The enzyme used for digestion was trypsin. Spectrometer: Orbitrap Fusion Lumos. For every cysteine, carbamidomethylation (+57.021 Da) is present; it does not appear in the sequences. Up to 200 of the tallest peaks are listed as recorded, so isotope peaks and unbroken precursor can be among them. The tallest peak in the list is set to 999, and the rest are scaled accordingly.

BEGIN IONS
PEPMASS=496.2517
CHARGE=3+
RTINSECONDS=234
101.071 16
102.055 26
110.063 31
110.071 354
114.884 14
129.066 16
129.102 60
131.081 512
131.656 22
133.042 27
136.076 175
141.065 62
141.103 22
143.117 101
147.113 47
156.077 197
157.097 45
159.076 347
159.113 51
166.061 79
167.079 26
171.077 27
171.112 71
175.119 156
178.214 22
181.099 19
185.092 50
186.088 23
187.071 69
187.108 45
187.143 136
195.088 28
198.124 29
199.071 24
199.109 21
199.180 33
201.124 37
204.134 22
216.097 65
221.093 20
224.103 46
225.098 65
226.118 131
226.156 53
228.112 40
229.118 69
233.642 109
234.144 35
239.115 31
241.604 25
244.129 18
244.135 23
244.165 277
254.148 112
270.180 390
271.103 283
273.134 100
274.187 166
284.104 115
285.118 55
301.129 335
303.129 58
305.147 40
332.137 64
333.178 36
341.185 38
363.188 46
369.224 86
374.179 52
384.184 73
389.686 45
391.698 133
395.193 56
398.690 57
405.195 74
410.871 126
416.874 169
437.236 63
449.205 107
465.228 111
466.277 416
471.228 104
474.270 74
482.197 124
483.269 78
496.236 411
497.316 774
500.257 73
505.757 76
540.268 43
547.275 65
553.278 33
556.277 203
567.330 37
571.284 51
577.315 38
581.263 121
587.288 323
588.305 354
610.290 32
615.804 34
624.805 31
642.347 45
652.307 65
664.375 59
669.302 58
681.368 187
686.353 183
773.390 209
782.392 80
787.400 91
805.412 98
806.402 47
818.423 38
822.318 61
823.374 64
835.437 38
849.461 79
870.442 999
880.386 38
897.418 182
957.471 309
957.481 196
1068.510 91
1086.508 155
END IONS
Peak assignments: 175.119 (y1), 369.224 (y3), 466.277 (y4), 233.642 (y4^2), 567.330 (y5), 664.375 (y6), 835.437 (y8), 225.098 (b2), 482.197 (b4), 241.604 (b4^2), 581.263 (b5), 652.307 (b6), 823.374 (b8), 818.423 (y8-17), 101.071 (immonium Q), 102.055 (immonium E), 110.071 (immonium H), 234.144 (y4^2 isotope)
Ranked matches: {"HSEQVANGPTPPPR": "90%"}
Modifications: none
Elemental formula: C63H99N21O21
Observed mass: 1485.733 Da